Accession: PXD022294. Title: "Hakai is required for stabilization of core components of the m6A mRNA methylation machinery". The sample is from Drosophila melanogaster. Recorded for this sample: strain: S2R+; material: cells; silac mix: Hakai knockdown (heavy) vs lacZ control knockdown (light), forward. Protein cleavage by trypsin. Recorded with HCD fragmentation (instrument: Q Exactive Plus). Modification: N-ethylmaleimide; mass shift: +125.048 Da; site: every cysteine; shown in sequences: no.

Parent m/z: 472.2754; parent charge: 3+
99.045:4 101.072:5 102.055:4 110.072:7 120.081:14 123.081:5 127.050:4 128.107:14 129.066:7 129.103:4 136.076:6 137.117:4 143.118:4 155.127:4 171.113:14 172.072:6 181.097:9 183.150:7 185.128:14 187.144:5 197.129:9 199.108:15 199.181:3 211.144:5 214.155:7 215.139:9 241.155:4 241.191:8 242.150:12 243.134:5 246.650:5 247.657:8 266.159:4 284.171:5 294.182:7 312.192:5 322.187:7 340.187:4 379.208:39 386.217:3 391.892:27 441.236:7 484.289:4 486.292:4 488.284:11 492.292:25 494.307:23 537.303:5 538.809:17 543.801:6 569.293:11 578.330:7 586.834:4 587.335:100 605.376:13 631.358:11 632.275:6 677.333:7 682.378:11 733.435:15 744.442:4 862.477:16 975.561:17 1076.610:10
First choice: AGLPTLEQLLGHR[Label:13C(6)15N(4)] - 0.99
Formula: C56[13C]6H105N15[15N]4O18 | Calculated monoisotopic mass: 1413.7968 Da | Matched intensity: 73% | Bond coverage: 11 of 12 | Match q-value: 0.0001 | Measured neutral mass: 1413.804 Da
Annotated peaks:
* 185.128 = y1+
* 322.187 = y2+
* 379.208 = y3+
* 492.292 = y4+
* 246.650 = y4++
* 605.376 = y5+
* 733.435 = y6+
* 862.477 = y7+
* 975.561 = y8+
* 488.284 = y8++
* 1076.610 = y9+
* 538.809 = y9++
* 587.335 = y10++
* 391.892 = y10+++
* 129.066 = b2+
* 242.150 = b3+
* 682.378 = b7+
* 578.330 = y10-H2O++
* 101.072 = a2+
* 214.155 = a3+
* 143.118 = GL-CO internal
* 171.113 = GL internal
* 181.097 = PT-H2O internal
* 183.150 = LP-CO internal
* 187.144 = TL-CO internal
* 197.129 = TL-H2O internal
* 199.108 = PT internal
* 211.144 = LP internal
* 215.139 = TL internal
* 243.134 = LE internal
* 294.182 = LPT-H2O internal
* 312.192 = LPT internal
* 441.236 = PTLE internal
* 569.293 = PTLEQ internal
* 102.055 = Imm-E
* 110.072 = Imm-H